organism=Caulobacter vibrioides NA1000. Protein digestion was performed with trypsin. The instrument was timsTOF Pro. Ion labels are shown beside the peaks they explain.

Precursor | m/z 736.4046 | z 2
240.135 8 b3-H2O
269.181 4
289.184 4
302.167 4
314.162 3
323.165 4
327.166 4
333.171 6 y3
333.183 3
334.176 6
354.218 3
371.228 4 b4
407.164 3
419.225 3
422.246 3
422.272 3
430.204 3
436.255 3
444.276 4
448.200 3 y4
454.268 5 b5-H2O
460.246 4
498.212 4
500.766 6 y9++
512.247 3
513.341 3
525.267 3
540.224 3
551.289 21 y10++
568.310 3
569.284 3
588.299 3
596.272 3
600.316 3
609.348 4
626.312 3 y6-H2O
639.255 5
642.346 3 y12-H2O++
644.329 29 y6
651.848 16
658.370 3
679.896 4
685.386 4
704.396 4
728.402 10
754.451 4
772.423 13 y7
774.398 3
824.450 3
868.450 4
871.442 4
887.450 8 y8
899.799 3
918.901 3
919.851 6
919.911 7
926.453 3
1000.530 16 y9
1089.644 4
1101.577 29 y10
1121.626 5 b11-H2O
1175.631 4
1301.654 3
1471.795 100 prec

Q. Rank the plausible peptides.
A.
1. GISLTLDKPVDGQ(deam)K 95%

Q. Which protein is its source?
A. Low-affinity zinc transport protein (CCNA_00323, A0A0H3C3B1), residues 272 to 285.

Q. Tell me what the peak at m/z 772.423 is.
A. Peak m/z 772.423 -> y7: the last 7 residues (KPVDGQK), charge 1+.

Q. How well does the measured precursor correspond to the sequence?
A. From the calculated m/z, 736.4038, an error of +1.1 ppm follows.